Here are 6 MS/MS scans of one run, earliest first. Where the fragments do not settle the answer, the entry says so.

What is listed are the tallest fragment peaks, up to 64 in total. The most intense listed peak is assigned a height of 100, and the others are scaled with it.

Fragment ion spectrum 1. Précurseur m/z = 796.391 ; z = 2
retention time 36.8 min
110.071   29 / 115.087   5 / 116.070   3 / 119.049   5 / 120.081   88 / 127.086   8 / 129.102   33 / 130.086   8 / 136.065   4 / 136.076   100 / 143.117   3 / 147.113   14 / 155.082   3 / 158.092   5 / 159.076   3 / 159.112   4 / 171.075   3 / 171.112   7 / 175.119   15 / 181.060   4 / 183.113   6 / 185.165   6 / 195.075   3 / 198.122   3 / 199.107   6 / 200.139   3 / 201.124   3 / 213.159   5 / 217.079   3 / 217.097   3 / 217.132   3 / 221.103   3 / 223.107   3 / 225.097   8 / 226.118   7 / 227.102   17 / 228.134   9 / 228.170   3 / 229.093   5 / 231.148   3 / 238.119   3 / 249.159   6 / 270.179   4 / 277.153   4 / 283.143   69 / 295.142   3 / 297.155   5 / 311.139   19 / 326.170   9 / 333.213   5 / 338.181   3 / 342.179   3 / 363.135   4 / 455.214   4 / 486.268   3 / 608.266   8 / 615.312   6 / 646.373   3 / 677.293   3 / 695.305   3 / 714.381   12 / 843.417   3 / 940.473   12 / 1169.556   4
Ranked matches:
- FYLGGNPEVEH(ox)SVK (prob. 90%)
Modified residues: oxidation on H11; Theoretical neutral mass: 1590.7678 Da; Intensity explained: 75%; Backbone bonds with an ion: 8 of 13
Peaks accounted for:
110.071   29 imm. H / 115.087   5 ? / 116.070   3 ? / 119.049   5 ? / 120.081   88 imm. F / 127.086   8 ? / 129.102   33 y1-H2O / 130.086   8 y1-NH3 / 136.065   4 ? / 136.076   100 imm. Y / 143.117   3 int. LG-CO / 147.113   14 y1 / 155.082   3 ? / 158.092   5 ? / 159.076   3 ? / 159.112   4 ? / 171.075   3 ? / 171.112   7 int. LG / 175.119   15 ? / 181.060   4 ? / 183.113   6 ? / 185.165   6 ? / 195.075   3 ? / 198.122   3 ? / 199.107   6 int. PE-CO / 200.139   3 ? / 201.124   3 ? / 213.159   5 ? / 217.079   3 ? / 217.097   3 ? / 217.132   3 ? / 221.103   3 ? / 223.107   3 ? / 225.097   8 ? / 226.118   7 ? / 227.102   17 int. PE / 228.134   9 int. LGG / 228.170   3 y2-H2O / 229.093   5 int. GGN / 231.148   3 ? / 238.119   3 ? / 249.159   6 int. YL-CO / 270.179   4 ? / 277.153   4 int. YL / 283.143   69 a2 / 295.142   3 ? / 297.155   5 ? / 311.139   19 b2 / 326.170   9 int. PEV / 333.213   5 y3 / 338.181   3 ? / 342.179   3 int. LGGN / 363.135   4 ? / 455.214   4 int. PEVE / 486.268   3 y4 / 608.266   8 int. PEVEH(ox) / 615.312   6 y5 / 646.373   3 ? / 677.293   3 ? / 695.305   3 ? / 714.381   12 y6 / 843.417   3 y7 / 940.473   12 y8 / 1169.556   4 ?

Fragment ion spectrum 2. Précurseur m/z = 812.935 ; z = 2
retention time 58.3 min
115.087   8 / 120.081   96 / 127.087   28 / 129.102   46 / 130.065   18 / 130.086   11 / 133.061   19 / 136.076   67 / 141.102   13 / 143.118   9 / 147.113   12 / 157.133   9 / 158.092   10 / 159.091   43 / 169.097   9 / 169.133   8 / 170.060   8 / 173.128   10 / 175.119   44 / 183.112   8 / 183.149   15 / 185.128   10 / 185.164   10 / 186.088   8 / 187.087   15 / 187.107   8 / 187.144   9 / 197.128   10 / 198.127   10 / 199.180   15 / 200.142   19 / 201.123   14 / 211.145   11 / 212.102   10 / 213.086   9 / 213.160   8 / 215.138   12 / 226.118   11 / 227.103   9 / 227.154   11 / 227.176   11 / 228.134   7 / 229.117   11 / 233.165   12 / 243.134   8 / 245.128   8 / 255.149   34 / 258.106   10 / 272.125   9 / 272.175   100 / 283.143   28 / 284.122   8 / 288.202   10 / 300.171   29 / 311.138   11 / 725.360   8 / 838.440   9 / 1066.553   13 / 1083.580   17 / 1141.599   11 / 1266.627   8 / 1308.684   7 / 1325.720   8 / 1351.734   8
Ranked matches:
- WILEPADRDAVLIN (prob. 75%)
- something unlisted (prob. 25%)
Peaks accounted for:
115.087   8 ? / 120.081   96 ? / 127.087   28 ? / 129.102   46 ? / 130.065   18 ? / 130.086   11 ? / 133.061   19 y1 / 136.076   67 ? / 141.102   13 ? / 143.118   9 ? / 147.113   12 ? / 157.133   9 ? / 158.092   10 ? / 159.091   43 imm. W / 169.097   9 ? / 169.133   8 ? / 170.060   8 ? / 173.128   10 ? / 175.119   44 ? / 183.112   8 ? / 183.149   15 ? / 185.128   10 ? / 185.164   10 ? / 186.088   8 ? / 187.087   15 ? / 187.107   8 ? / 187.144   9 ? / 197.128   10 ? / 198.127   10 ? / 199.180   15 ? / 200.142   19 ? / 201.123   14 ? / 211.145   11 ? / 212.102   10 ? / 213.086   9 ? / 213.160   8 ? / 215.138   12 ? / 226.118   11 ? / 227.103   9 ? / 227.154   11 ? / 227.176   11 ? / 228.134   7 y2-H2O / 229.117   11 y2-NH3 / 233.165   12 ? / 243.134   8 ? / 245.128   8 ? / 255.149   34 ? / 258.106   10 ? / 272.125   9 ? / 272.175   100 a2 / 283.143   28 ? / 284.122   8 int. PAD / 288.202   10 ? / 300.171   29 b2 / 311.138   11 ? / 725.360   8 ? / 838.440   9 ? / 1066.553   13 y10-NH3 / 1083.580   17 y10 / 1141.599   11 ? / 1266.627   8 ? / 1308.684   7 y12-NH3 / 1325.720   8 ? / 1351.734   8 ?

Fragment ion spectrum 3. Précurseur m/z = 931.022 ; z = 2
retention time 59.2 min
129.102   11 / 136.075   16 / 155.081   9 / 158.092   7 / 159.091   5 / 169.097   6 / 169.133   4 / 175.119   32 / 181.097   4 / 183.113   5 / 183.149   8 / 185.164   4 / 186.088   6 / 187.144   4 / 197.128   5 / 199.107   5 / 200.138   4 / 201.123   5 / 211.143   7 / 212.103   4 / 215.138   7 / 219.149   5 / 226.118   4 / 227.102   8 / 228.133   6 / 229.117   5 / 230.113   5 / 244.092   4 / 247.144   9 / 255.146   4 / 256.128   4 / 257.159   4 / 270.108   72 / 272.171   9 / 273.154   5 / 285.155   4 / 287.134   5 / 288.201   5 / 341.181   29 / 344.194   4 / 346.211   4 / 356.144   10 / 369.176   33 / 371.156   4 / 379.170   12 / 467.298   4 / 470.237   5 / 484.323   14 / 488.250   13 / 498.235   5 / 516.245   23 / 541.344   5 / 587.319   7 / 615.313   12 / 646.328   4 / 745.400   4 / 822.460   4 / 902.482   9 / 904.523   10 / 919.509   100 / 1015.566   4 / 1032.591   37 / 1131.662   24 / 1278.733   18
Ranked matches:
- LTPGDVFVIPAGH(ox)PVAVR (prob. 35%)
- something unlisted (prob. 65%)
Peaks accounted for:
129.102   11 ? / 136.075   16 ? / 155.081   9 ? / 158.092   7 y1-NH3 / 159.091   5 ? / 169.097   6 ? / 169.133   4 ? / 175.119   32 y1 / 181.097   4 ? / 183.113   5 ? / 183.149   8 ? / 185.164   4 ? / 186.088   6 ? / 187.144   4 a2 / 197.128   5 b2-H2O / 199.107   5 ? / 200.138   4 ? / 201.123   5 ? / 211.143   7 ? / 212.103   4 ? / 215.138   7 b2 / 219.149   5 ? / 226.118   4 int. PAG / 227.102   8 ? / 228.133   6 ? / 229.117   5 ? / 230.113   5 ? / 244.092   4 ? / 247.144   9 ? / 255.146   4 ? / 256.128   4 int. TPG / 257.159   4 y2-NH3 / 270.108   72 int. PGD / 272.171   9 ? / 273.154   5 ? / 285.155   4 ? / 287.134   5 ? / 288.201   5 ? / 341.181   29 ? / 344.194   4 ? / 346.211   4 int. VFV / 356.144   10 ? / 369.176   33 int. PGDV / 371.156   4 int. TPGD / 379.170   12 int. PAGH(ox) / 467.298   4 ? / 470.237   5 ? / 484.323   14 ? / 488.250   13 ? / 498.235   5 ? / 516.245   23 int. PGDVF / 541.344   5 y5 / 587.319   7 ? / 615.313   12 int. PGDVFV / 646.328   4 ? / 745.400   4 ? / 822.460   4 y8 / 902.482   9 y9-NH3 / 904.523   10 ? / 919.509   100 y9 / 1015.566   4 y10-NH3 / 1032.591   37 y10 / 1131.662   24 y11 / 1278.733   18 y12

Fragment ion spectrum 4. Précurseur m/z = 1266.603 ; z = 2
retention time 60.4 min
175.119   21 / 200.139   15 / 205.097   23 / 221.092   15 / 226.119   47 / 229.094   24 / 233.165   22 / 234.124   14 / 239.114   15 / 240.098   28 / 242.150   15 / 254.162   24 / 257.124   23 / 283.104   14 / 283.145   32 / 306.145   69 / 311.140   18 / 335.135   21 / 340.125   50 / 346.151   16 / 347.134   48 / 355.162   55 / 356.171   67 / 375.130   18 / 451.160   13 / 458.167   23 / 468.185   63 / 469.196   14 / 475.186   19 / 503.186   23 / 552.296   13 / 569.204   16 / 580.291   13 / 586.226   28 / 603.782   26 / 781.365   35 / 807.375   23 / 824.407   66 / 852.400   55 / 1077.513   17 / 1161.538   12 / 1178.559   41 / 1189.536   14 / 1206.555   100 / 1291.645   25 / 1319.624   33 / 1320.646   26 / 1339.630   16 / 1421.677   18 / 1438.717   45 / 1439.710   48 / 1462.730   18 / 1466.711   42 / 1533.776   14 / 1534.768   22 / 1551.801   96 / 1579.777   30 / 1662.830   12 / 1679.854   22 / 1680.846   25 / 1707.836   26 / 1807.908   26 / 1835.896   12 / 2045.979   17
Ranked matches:
- AFHMPPSSGSAPVNLEPFFESAGR (prob. 60%)
- something unlisted (prob. 40%)
Peaks accounted for:
175.119   21 y1 / 200.139   15 ? / 205.097   23 ? / 221.092   15 ? / 226.119   47 ? / 229.094   24 ? / 233.165   22 ? / 234.124   14 ? / 239.114   15 ? / 240.098   28 ? / 242.150   15 ? / 254.162   24 ? / 257.124   23 ? / 283.104   14 ? / 283.145   32 ? / 306.145   69 ? / 311.140   18 ? / 335.135   21 ? / 340.125   50 ? / 346.151   16 ? / 347.134   48 ? / 355.162   55 ? / 356.171   67 b3 / 375.130   18 ? / 451.160   13 ? / 458.167   23 ? / 468.185   63 ? / 469.196   14 b4-H2O / 475.186   19 ? / 503.186   23 ? / 552.296   13 ? / 569.204   16 ? / 580.291   13 ? / 586.226   28 ? / 603.782   26 ? / 781.365   35 ? / 807.375   23 ? / 824.407   66 ? / 852.400   55 ? / 1077.513   17 ? / 1161.538   12 ? / 1178.559   41 ? / 1189.536   14 ? / 1206.555   100 ? / 1291.645   25 ? / 1319.624   33 ? / 1320.646   26 ? / 1339.630   16 ? / 1421.677   18 ? / 1438.717   45 ? / 1439.710   48 ? / 1462.730   18 y13 / 1466.711   42 ? / 1533.776   14 y14 / 1534.768   22 y14 isotope / 1551.801   96 ? / 1579.777   30 ? / 1662.830   12 ? / 1679.854   22 ? / 1680.846   25 ? / 1707.836   26 ? / 1807.908   26 ? / 1835.896   12 ? / 2045.979   17 y20

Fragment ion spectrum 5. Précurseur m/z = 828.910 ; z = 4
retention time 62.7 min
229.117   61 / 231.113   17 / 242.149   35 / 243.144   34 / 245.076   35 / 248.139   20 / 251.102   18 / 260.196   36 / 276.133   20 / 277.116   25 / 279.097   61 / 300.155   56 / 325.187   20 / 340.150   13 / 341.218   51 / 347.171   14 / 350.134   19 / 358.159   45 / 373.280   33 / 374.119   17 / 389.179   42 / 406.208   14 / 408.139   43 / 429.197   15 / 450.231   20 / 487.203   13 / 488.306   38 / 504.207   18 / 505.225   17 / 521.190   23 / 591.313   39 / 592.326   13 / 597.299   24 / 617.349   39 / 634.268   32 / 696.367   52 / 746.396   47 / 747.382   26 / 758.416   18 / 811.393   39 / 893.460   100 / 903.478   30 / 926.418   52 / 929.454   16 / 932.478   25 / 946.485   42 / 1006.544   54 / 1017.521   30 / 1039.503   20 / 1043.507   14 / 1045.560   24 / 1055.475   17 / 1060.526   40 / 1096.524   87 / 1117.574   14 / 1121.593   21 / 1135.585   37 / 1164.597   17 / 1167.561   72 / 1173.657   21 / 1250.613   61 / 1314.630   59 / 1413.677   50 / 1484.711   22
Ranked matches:
- LDALE(cam)PDNRIESEGGLIETWNPNNKQFR (prob. 10%)
- LDALEPDNRIE(cam)SEGGLIETWNPNNKQFR (prob. 5%)
- LDALEPDNRIESE(cam)GGLIETWNPNNKQFR (prob. 5%)
- LDALEPD(cam)NRIESEGGLIETWNPNNKQFR (prob. 5%)
- something unlisted (prob. 75%)
Peaks accounted for (top candidate):
229.117   61 b2 / 231.113   17 ? / 242.149   35 ? / 243.144   34 ? / 245.076   35 ? / 248.139   20 ? / 251.102   18 ? / 260.196   36 ? / 276.133   20 ? / 277.116   25 ? / 279.097   61 ? / 300.155   56 b3 / 325.187   20 ? / 340.150   13 ? / 341.218   51 ? / 347.171   14 ? / 350.134   19 ? / 358.159   45 ? / 373.280   33 ? / 374.119   17 ? / 389.179   42 ? / 406.208   14 ? / 408.139   43 ? / 429.197   15 ? / 450.231   20 ? / 487.203   13 ? / 488.306   38 ? / 504.207   18 ? / 505.225   17 ? / 521.190   23 ? / 591.313   39 ? / 592.326   13 ? / 597.299   24 ? / 617.349   39 ? / 634.268   32 ? / 696.367   52 ? / 746.396   47 ? / 747.382   26 ? / 758.416   18 ? / 811.393   39 ? / 893.460   100 ? / 903.478   30 y7 / 926.418   52 ? / 929.454   16 ? / 932.478   25 ? / 946.485   42 ? / 1006.544   54 ? / 1017.521   30 y8 / 1039.503   20 ? / 1043.507   14 ? / 1045.560   24 ? / 1055.475   17 ? / 1060.526   40 ? / 1096.524   87 ? / 1117.574   14 ? / 1121.593   21 ? / 1135.585   37 ? / 1164.597   17 ? / 1167.561   72 ? / 1173.657   21 ? / 1250.613   61 ? / 1314.630   59 ? / 1413.677   50 ? / 1484.711   22 ?

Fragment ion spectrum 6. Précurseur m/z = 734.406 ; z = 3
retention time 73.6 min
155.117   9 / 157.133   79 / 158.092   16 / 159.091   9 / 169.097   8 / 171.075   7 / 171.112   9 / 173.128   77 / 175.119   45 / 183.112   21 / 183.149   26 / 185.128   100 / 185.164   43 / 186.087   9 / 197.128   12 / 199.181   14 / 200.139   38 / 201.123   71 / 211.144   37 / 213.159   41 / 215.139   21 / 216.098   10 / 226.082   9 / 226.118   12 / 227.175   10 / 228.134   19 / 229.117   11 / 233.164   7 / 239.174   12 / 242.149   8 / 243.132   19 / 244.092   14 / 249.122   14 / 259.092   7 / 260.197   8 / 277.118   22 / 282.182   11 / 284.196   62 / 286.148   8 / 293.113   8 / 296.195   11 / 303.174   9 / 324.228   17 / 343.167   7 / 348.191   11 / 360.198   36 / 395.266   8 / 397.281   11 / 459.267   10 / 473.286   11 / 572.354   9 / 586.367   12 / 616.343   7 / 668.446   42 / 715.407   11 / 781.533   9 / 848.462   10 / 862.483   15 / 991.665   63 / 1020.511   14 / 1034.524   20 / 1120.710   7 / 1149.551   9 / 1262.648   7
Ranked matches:
- AIVIVTVNEGK(carb)GDFELLGQR (prob. 85%)
- something unlisted (prob. 15%)
Modified residues: carbamylation on K11; Theoretical neutral mass: 2200.1852 Da; Intensity explained: 33%; Backbone bonds with an ion: 12 of 19
Peaks accounted for:
155.117   9 ? / 157.133   79 a2 / 158.092   16 y1-NH3 / 159.091   9 ? / 169.097   8 ? / 171.075   7 ? / 171.112   9 ? / 173.128   77 ? / 175.119   45 y1 / 183.112   21 ? / 183.149   26 ? / 185.128   100 b2 / 185.164   43 ? / 186.087   9 ? / 197.128   12 ? / 199.181   14 ? / 200.139   38 ? / 201.123   71 ? / 211.144   37 ? / 213.159   41 ? / 215.139   21 ? / 216.098   10 ? / 226.082   9 ? / 226.118   12 ? / 227.175   10 ? / 228.134   19 ? / 229.117   11 ? / 233.164   7 ? / 239.174   12 ? / 242.149   8 ? / 243.132   19 ? / 244.092   14 ? / 249.122   14 ? / 259.092   7 ? / 260.197   8 ? / 277.118   22 ? / 282.182   11 ? / 284.196   62 b3 / 286.148   8 y2-NH3 / 293.113   8 ? / 296.195   11 ? / 303.174   9 y2 / 324.228   17 ? / 343.167   7 ? / 348.191   11 ? / 360.198   36 y3 / 395.266   8 ? / 397.281   11 b4 / 459.267   10 ? / 473.286   11 y4 / 572.354   9 ? / 586.367   12 y5 / 616.343   7 ? / 668.446   42 ? / 715.407   11 y6 / 781.533   9 ? / 848.462   10 ? / 862.483   15 y7 / 991.665   63 ? / 1020.511   14 ? / 1034.524   20 y9 / 1120.710   7 ? / 1149.551   9 ? / 1262.648   7 y11

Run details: Digestion of the proteins employed trypsin. Fragmentation technique: HCD.